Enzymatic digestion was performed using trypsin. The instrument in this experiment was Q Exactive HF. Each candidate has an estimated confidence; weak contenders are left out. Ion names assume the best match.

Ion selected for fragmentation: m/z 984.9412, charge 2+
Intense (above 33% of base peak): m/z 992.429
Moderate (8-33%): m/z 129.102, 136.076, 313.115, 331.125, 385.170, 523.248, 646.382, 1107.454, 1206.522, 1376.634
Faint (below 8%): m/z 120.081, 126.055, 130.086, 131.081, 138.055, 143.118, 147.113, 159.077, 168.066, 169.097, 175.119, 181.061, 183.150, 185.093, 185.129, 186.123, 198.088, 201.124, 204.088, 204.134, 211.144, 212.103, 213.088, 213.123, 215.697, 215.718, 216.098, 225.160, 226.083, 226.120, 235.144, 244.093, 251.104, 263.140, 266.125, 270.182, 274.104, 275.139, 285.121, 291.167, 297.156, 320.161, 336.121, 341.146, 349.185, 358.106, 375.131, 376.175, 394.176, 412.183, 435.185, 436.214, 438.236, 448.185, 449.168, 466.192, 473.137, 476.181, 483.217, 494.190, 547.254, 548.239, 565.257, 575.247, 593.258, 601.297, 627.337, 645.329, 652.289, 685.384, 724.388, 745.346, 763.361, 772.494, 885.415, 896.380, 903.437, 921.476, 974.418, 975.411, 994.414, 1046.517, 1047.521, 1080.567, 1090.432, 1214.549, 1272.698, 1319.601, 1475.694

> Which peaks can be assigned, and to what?
175.12 y1 +R; 349.19 y3 +SS; 436.21 y4 +S; 523.25 y5 +S; 652.29 y6 +E; 992.43 y9 +PNE; 1107.45 y10 +D; 1206.52 y11 +V; 1319.60 y12 +L; 1376.63 y13 +G; 1475.69 y14 +V; 159.08 b2 +GT; 216.10 b3 +G; 331.13 b4 +D; 494.19 b5 +Y; 593.26 b6 +V; 763.36 b8 +GL; 974.42 y9-H2O; 975.41 y9-NH3; 1090.43 y10-NH3; 198.09 b3-H2O; 313.12 b4-H2O; 476.18 b5-H2O; 575.25 b6-H2O; 745.35 b8-H2O; 131.08 a2; 466.19 a5; 185.09 int DP-CO; 212.10 int PN; 213.09 int DP; 226.08 int NE-H2O; 235.14 int YV-CO; 244.09 int NE; 263.14 int YV; 270.18 int VGL; 274.10 int TGD; 320.16 int YVG; 336.12 int GDY; 341.15 int PNE; 435.19 int GDYV; 136.08 imm. Y

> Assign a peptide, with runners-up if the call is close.
GTGDYVGLVDPNEESSSSR, very high

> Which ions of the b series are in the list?
b2, b3, b4, b5, b6 and b8.

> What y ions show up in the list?
y1, y3, y4, y5, y6, y9, y10, y11, y12, y13 and y14.